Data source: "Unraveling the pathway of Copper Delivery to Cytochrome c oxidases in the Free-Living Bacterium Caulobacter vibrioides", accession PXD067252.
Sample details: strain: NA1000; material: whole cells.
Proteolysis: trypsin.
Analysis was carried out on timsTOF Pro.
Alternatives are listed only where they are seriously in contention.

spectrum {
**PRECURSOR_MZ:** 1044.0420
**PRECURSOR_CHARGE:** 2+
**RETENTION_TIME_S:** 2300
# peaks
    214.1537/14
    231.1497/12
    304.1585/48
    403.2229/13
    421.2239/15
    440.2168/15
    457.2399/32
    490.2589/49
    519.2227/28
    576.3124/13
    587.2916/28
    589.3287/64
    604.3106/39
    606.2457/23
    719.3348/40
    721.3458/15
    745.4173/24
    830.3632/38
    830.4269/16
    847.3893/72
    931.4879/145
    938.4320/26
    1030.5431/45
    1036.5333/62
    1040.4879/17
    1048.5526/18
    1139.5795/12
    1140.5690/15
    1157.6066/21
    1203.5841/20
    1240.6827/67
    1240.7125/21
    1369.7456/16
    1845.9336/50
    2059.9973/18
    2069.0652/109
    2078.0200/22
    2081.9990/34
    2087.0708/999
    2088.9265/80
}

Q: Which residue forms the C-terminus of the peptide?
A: Arginine, written R.

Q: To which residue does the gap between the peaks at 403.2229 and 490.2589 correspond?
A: For a gap of 87.0360, the match is serine (S), with residue mass 87.0320.

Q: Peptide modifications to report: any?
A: No reportable modification.

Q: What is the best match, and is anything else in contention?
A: QISQFDQPIVGEGVVSVER
Est. probability: 99%

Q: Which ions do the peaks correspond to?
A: 2087.0708 = p, 931.4879 = y9, 847.3893 = b7, 1240.6827 = y12, 589.3287 = y5, 1845.9336 = y17, 490.2589 = y4, 304.1585 = y2, 1030.5431 = y10, 719.3348 = b6, 604.3106 = b5, 830.3632 = b7-NH3, 457.2399 = b4, 745.4173 = y7, 1040.4879 = b9-NH3, 440.2168 = b4-NH3, 214.1537 = a2, 403.2229 = y3, 576.3124 = a5, 1139.5795 = b10-NH3

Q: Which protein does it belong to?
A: Aspartyl/glutamyl-tRNA(Asn/Gln) amidotransferase subunit B (gatB, Q9A5L1), residues 103 to 121.